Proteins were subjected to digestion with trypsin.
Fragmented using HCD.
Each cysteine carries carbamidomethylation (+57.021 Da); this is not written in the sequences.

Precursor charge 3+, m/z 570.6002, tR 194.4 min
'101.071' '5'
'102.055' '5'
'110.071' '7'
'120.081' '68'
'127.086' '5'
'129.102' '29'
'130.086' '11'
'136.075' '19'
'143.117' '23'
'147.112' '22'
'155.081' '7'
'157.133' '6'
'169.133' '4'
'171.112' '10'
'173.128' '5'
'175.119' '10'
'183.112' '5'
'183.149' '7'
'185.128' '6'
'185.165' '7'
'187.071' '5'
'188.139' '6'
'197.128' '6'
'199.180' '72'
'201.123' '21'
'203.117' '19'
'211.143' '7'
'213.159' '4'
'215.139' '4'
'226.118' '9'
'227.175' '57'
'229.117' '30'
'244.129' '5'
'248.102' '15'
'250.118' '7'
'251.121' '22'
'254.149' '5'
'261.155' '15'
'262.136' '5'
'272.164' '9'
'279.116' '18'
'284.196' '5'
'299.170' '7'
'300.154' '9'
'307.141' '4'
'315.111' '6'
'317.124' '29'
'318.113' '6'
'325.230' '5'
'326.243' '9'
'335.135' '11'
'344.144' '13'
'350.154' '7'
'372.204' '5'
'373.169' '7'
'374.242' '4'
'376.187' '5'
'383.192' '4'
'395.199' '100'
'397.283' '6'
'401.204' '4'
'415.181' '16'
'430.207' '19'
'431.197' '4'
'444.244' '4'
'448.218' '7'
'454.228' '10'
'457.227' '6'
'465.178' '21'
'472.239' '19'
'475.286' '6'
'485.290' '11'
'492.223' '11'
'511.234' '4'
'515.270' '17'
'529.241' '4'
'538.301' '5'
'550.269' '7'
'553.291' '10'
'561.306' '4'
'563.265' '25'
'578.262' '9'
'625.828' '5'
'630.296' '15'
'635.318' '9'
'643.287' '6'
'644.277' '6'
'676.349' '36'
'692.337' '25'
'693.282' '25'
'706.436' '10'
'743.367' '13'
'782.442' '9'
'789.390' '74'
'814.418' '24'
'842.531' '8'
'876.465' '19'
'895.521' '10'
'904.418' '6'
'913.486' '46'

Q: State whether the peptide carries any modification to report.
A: No reportable modification.

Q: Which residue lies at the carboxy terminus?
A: Lysine, K.

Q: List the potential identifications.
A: FMADIDLDPGCTLNK (almost certain, 99%)

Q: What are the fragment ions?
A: y1 (147.11); y2 (261.16); y3 (374.24); y4 (475.29); y5 (635.32); y6 (692.34); y7 (789.39); y7²⁺ (395.20); y8 (904.42); b2 (279.12); b3 (350.15); b4 (465.18); b5 (578.26); b6 (693.28); y1-H2O (129.10); y1-NH3 (130.09); y2-NH3 (244.13); a2 (251.12); a5 (550.27); internal ADI (300.15); internal PGC (315.11); internal MAD (318.11); internal DID (344.14); internal LDPG (383.19); internal ADID (415.18); internal MADI (431.20); internal DIDL (457.23); internal PGCTL (529.24); internal PGCTLN (643.29); F immonium (120.08)